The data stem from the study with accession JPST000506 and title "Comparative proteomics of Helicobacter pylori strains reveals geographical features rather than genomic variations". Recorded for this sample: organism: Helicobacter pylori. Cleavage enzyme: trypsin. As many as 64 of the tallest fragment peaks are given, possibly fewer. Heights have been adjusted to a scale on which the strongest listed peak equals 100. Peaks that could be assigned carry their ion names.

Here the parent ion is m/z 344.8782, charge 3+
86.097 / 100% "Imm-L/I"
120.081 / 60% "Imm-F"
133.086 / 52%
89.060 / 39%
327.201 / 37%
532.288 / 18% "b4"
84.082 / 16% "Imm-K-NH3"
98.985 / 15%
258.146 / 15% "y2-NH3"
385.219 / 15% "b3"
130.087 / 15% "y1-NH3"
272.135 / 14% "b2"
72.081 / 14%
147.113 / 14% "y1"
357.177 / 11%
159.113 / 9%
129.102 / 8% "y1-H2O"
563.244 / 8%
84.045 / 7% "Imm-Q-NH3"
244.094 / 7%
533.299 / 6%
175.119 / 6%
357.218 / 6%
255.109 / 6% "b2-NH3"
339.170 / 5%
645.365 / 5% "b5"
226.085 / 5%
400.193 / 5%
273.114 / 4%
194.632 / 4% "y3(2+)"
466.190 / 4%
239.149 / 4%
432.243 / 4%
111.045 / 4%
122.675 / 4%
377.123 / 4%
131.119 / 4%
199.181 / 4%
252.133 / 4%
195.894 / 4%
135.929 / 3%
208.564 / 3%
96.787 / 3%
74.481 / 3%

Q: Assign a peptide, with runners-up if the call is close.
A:
1. DRIFLLQK	98%

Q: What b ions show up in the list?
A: b2, b3, b4 and b5.

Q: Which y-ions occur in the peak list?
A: y1 and y3.

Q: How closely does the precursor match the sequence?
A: Error in ppm: 0.0 (calculated m/z 344.8782).

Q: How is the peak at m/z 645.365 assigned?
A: The ion b5 accounts for m/z 645.365: the first 5 residues (DRIFL), charge 1+.